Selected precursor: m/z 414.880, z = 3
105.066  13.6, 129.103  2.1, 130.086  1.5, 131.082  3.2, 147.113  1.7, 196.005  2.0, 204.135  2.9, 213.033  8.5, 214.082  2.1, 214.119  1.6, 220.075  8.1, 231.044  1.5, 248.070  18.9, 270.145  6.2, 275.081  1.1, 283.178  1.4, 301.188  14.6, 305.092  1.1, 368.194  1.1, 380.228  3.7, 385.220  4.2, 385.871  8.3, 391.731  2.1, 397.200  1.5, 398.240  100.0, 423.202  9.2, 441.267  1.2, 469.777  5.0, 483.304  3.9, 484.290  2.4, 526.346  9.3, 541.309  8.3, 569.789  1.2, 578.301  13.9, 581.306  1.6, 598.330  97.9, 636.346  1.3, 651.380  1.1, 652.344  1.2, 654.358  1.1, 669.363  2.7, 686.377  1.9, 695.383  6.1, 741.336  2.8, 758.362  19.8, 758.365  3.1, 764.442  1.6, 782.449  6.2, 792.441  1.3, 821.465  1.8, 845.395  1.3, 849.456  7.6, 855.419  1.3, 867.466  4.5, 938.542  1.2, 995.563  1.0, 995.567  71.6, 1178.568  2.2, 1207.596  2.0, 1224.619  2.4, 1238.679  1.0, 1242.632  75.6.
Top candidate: SC(cam)GGVLRDPPGK (prob. 99%)
PTMs: carbamidomethylation on C2 | Intensity explained: 50% | Bond coverage: 10 of 11 | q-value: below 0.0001 | Observed mass: 1241.618 Da
Peak assignments:
m/z 129.103: y1-H2O
m/z 130.086: y1-NH3
m/z 147.113: y1
m/z 204.135: y2
m/z 214.119: int GGV
m/z 220.075: a2
m/z 248.070: b2
m/z 275.081: int C(cam)GG
m/z 283.178: y3-H2O
m/z 301.188: y3
m/z 305.092: b3
m/z 380.228: y4-H2O
m/z 385.220: int LRD
m/z 385.871: y11+++
m/z 391.731: y7++
m/z 398.240: y4
m/z 423.202: b8++
m/z 441.267: y8++
m/z 469.777: y9++
m/z 484.290: int VLRD
m/z 569.789: y11-NH3++
m/z 578.301: y11++
m/z 652.344: y6-NH3
m/z 669.363: y6
m/z 764.442: y7-H2O
m/z 782.449: y7
m/z 845.395: b8
m/z 938.542: y9
m/z 995.563: y10
m/z 1242.632: parent

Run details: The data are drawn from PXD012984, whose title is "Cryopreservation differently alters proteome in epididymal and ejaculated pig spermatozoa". organism=Sus scrofa domesticus. Conditions of this sample: material: spermatozoa. Proteolytic enzyme: trypsin. The experiment used TripleTOF 5600 as its mass spectrometer.